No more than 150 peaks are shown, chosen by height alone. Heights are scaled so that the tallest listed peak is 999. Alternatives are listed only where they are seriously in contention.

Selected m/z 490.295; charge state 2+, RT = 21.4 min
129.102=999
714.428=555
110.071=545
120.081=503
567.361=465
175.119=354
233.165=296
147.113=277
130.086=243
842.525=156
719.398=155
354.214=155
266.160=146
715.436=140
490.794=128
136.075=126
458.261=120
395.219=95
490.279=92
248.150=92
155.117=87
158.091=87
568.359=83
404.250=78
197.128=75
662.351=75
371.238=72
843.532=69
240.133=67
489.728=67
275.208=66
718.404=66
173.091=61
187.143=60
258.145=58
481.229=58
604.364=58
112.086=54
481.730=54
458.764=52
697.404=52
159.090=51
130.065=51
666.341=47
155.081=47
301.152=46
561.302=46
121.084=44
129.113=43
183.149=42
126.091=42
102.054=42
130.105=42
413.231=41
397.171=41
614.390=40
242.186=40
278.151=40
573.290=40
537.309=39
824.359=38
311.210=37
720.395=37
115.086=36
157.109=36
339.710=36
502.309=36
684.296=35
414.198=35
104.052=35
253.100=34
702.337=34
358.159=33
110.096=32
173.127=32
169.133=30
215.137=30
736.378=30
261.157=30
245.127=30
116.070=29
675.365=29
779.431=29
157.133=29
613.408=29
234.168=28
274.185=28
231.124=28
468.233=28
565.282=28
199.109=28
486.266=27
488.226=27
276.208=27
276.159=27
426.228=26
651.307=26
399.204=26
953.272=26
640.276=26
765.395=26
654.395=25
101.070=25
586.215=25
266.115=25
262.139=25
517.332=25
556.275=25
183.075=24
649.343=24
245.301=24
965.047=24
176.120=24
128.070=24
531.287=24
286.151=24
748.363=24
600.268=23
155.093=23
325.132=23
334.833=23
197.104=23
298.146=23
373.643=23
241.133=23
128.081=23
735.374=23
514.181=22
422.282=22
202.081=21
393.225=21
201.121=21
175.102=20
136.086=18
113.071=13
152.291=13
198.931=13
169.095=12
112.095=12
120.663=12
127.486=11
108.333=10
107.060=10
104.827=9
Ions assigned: 175.119 is y1 +R | 274.185 is y2 +V | 371.238 is y3 +P | 567.361 is y5 +PV | 714.428 is y6 +F | 842.525 is y7 +K | 266.160 is b2 +HK | 413.231 is b3 +F | 157.109 is y1-H2O | 158.091 is y1-NH3 | 354.214 is y3-NH3 | 697.404 is y6-NH3 | 248.150 is b2-H2O | 395.219 is b3-H2O | 110.071 is H immonium | 112.086 is R-NH3 immonium | 120.081 is F immonium | 129.113 is R immonium | 121.084 is F immonium+i | 176.120 is y1+i | 568.359 is y5+i | 715.436 is y6+i | 843.532 is y7+i
Candidate: HKFPVPVR (prob. 99%)
Mods: none; Molecular formula: C47H74N14O9; Explained intensity: 38%; Precursor neutral mass: 978.575 Da

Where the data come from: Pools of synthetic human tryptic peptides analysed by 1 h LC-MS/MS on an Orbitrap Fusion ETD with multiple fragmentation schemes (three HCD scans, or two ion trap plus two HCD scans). Sample conditions: run type: standard. Fragmented by HCD. The peptides are synthetic standards.